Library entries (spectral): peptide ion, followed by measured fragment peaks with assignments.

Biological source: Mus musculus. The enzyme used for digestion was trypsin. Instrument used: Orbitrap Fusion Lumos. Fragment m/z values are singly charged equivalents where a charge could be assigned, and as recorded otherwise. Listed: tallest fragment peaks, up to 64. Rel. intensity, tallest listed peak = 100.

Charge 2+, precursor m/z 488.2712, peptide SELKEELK
102.06; 13 imm E
110.07; 12
115.05; 10
129.10; 80 y1-H2O
130.09; 34 y1-NH3
131.08; 10
133.04; 41
136.08; 13
147.11; 56 y1
154.05; 14
155.08; 13
159.08; 24
171.08; 19
173.09; 40
175.12; 47
183.08; 13
189.09; 68 a2
199.07; 35 b2-H2O
201.09; 95
201.12; 24
217.08; 95 b2
229.12; 11
242.19; 21 y2-H2O
246.12; 13
252.10; 14
260.20; 51 y2
270.11; 42
272.12; 22
275.08; 25
276.10; 13
285.20; 15
288.12; 100
288.20; 12
329.19; 52
341.15; 11
344.10; 12
359.24; 22
364.11; 10
371.23; 18 y3-H2O
380.24; 28 y6^2+
389.24; 12 y3
398.22; 10
399.15; 13
456.26; 18
470.20; 13
473.28; 91
482.26; 17
500.27; 39 y4-H2O
505.19; 21
518.19; 29
518.28; 40 y4
533.18; 28
586.37; 44
631.27; 14
646.38; 62 y5
661.18; 15
683.39; 14
700.41; 75
702.31; 12
716.35; 23 b6
747.36; 11
759.46; 74 y6
845.32; 20
870.50; 20 y7-H2O
Certainty: 99%

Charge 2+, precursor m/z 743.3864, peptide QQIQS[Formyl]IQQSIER
129.07; 8
146.06; 7
146.09; 10
159.09; 9
160.04; 12
171.15; 14
173.13; 5
174.09; 5
175.12; 18 y1
176.02; 9
178.04; 6
178.05; 77
178.29; 11
180.05; 7
188.07; 31
202.08; 6
205.10; 10
206.05; 5
210.03; 34
211.12; 7
231.01; 9
239.11; 19 b2-H2O
240.10; 26 b2-NH3
242.15; 10 int(QI)
257.12; 25 b2
260.04; 23
262.06; 7
272.17; 7
304.16; 8 y2
311.17; 6
316.13; 7
325.19; 13
352.20; 7 b3-H2O
353.18; 15 b3-NH3
407.55; 6
413.22; 13
417.25; 5 y3
477.17; 5
480.26; 7 b4-H2O
504.28; 16 y4
549.78; 8 y9-H2O^2+
550.27; 10 y9-NH3^2+
600.38; 7
615.31; 7 y5-NH3
632.34; 22 y5
711.39; 5
725.41; 7
725.87; 21
760.40; 32 y6
850.73; 6
873.48; 14 y7
971.50; 6
988.51; 67 y8
989.52; 6
1039.95; 7
1070.57; 9
1071.54; 6
1099.54; 24 y9-NH3
1116.56; 71 y9
1183.64; 11
1229.65; 75 y10
1357.70; 6 y11
1390.80; 6
1467.76; 100
Certainty: 90%